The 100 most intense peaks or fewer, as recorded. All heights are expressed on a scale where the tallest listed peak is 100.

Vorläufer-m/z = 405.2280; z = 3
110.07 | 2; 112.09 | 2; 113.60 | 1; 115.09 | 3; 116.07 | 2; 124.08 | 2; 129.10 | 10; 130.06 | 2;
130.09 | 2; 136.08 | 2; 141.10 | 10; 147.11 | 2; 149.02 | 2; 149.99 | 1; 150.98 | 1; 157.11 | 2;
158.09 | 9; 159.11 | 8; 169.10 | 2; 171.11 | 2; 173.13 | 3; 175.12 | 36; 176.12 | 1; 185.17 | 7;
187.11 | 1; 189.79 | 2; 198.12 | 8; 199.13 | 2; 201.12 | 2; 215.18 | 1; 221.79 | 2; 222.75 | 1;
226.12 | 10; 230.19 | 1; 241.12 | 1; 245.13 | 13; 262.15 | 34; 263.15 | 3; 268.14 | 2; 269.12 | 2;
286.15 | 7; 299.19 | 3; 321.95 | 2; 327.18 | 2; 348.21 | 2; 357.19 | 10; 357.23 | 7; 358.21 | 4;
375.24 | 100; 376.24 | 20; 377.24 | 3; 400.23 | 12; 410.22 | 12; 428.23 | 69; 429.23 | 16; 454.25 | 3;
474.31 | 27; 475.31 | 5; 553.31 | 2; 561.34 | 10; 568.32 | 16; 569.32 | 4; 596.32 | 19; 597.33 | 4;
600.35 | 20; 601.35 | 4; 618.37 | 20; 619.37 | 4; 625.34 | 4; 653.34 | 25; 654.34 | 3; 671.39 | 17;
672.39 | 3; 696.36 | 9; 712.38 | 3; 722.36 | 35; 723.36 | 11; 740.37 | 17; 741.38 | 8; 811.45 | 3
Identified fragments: R-NH3 immonium (112.09), int AP-CO (141.10), y1-H2O (157.11), y1-NH3 (158.09), int SV-CO (159.11), int AP (169.10), int IS-CO (173.13), y1 (175.12), y1 M+1 (176.12), int SV (187.11), int IS (201.12), int PAG (226.12), y2-NH3 (245.13), y2 (262.15), b2-H2O (268.14), b2-NH3 (269.12), b2 (286.15), int RAA (299.19), b3 (357.19), y3-H2O (357.23), y3-NH3 (358.21), y3 (375.24), y3 M+1 (376.24), y3 M+2 (377.24), a4 (400.23), b4-H2O (410.22), b4 (428.23), b4 M+1 (429.23), y4 (474.31), y4 M+1 (475.31), y5 (561.34), a6 (568.32), a6 M+1 (569.32), b6 (596.32), b6 M+1 (597.33), y6-H2O (600.35), y6-H2O M+1 (601.35), y6 (618.37), y6 M+1 (619.37), a7 (625.34), b7 (653.34), b7 M+1 (654.34), y7-H2O (671.39), y7-H2O M+1 (672.39), a8 (712.38), b8-H2O (722.36), b8-H2O M+1 (723.36), b8 (740.37), b8 M+1 (741.38)
Interpretation: ERAAPAGSVISR, 99%
Modified residues: none
Chemical formula: C50H88N18O17
Precursor mass error: +3.9 ppm
Explained intensity: 89%
From protein: Rho GTPase-activating protein SYDE1 (SYDE1, Q6ZW31)
Location: 192-203
Neutral mass: 1212.662 Da
Order taken from the database: E1-R2, P5-A6

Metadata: The sample was sourced from Homo sapiens. Protease used: trypsin. The fragments were produced by HCD.